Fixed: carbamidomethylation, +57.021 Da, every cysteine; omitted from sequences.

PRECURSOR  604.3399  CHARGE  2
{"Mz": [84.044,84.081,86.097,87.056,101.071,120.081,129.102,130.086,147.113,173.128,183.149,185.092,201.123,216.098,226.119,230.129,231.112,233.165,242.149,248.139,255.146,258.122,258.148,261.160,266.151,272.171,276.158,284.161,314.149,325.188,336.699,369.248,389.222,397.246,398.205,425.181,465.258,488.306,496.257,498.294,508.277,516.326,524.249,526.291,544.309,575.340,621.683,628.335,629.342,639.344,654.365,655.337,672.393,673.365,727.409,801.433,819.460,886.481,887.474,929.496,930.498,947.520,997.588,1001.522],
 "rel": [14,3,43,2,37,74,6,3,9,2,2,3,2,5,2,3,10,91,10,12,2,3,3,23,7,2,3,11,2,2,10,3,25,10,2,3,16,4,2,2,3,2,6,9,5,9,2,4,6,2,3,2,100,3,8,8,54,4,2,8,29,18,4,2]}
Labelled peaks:
84.044 Imm-E-18
84.081 Imm-K-17
86.097 Imm-L/I
101.071 Imm-Q
120.081 Imm-F
129.102 y1-18
130.086 y1-17
147.113 y1
185.092 internal PS
233.165 a2
242.149 internal LQ
258.148 y2-18
261.160 b2
266.151 internal PSV-18
276.158 y2
284.161 internal PSV
336.699 y6^2+
389.222 b3
397.246 internal PSVL
465.258 y8-18^2+
488.306 y4
526.291 internal PSVLE
575.340 y5
672.393 y6
801.433 b7-18
819.460 y7
930.498 y8-17
947.520 y8
Interpretation: FLQFPSVLEK (prob. 99%)
Molecular formula: C59H90N12O15
Theoretical neutral mass: 1206.6649 Da
Cleavages seen: 7 of 9
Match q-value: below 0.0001
Neutral mass: 1206.665 Da
Order not fixed by the main ion series: F1-L2, V7-L8

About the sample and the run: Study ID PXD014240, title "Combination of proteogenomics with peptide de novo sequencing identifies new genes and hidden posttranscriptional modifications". The sample comes from Sordaria macrospora. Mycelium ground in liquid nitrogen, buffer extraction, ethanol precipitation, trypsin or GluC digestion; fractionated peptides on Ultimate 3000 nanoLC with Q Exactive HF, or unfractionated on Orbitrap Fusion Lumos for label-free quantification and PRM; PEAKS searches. The sample: strain: R19027 (wild type); genotype: wild type; genome: PRJNA391581; material: mycelium; time: 7 days; medium: BMM liquid medium; method: trypsin digestion, pH 8. Digest: trypsin.